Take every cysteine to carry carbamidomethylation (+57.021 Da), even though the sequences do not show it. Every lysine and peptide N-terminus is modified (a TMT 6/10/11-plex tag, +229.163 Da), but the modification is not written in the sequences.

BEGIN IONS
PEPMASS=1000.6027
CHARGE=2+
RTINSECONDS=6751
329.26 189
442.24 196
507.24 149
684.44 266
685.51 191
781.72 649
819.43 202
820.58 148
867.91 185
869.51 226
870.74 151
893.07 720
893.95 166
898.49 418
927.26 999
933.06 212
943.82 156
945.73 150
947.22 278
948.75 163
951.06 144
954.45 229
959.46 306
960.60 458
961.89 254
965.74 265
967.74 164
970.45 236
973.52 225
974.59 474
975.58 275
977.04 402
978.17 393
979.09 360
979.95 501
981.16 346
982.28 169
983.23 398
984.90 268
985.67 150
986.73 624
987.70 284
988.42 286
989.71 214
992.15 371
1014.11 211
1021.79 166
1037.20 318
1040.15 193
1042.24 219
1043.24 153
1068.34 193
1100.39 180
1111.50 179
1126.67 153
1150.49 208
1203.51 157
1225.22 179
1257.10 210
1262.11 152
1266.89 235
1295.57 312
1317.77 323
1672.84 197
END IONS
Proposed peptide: VIIEGGGALAALQAMK [90%]
Modifications: only the fixed ones
Explained intensity: 6%
Residues the ladder does not order: I3-E4, G5-A11, L12-A14, M15-K16
Peak annotations:
y2	507.24
y5	819.43
b1	329.26
b2	442.24
b4	684.44

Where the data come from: Sample: Mus musculus. The enzyme used for digestion was trypsin. Fragmentation | CID. Fragments were measured at unit resolution, so match them within 0.5 m/z.